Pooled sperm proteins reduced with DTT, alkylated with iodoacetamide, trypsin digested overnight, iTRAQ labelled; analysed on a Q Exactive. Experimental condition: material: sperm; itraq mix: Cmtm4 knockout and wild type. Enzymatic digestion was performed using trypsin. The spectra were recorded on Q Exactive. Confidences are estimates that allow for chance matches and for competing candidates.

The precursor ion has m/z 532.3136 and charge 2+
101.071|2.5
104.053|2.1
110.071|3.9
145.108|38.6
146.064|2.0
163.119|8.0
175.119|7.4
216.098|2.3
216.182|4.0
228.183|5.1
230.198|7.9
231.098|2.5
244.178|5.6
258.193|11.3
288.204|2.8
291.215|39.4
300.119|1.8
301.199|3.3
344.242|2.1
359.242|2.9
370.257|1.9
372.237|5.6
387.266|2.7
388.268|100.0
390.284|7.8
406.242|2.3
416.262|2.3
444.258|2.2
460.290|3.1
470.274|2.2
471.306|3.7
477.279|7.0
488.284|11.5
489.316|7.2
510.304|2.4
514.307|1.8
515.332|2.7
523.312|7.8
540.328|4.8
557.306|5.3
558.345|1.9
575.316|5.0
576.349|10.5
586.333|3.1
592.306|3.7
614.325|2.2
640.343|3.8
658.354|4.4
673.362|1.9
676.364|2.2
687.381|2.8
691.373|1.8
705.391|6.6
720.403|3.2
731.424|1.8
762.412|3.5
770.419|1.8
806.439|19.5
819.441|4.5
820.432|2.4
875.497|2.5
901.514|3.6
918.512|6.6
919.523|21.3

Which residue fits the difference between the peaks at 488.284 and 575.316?
A difference of 87.032 is observed; it matches serine (S), residue mass 87.032.

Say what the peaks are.
ion	m/z
cleaved tag	145.108
a(1)	230.198
internal-TE	231.098
b(1)	258.193
y(1)	291.215
b(2)	359.242
y(2)-H2O	370.257
y(2)	388.268
a(3)	460.290
b(3)-H2O	470.274
y(3)-H2O	471.306
b(3)	488.284
y(3)	489.316
p-H2O++	523.312
b(4)-H2O	557.306
b(4)	575.316
y(4)	576.349
b(5)-H2O	658.354
b(5)	676.364
y(5)-H2O	687.381
y(5)	705.391
y(6)	806.439

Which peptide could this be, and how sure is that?
(+144.10)-LTESTPK(+144.10) (secure, 99%)

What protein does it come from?
Dynein axonemal heavy chain 8 (Dnah8, Q91XQ0), residues 4658 to 4664.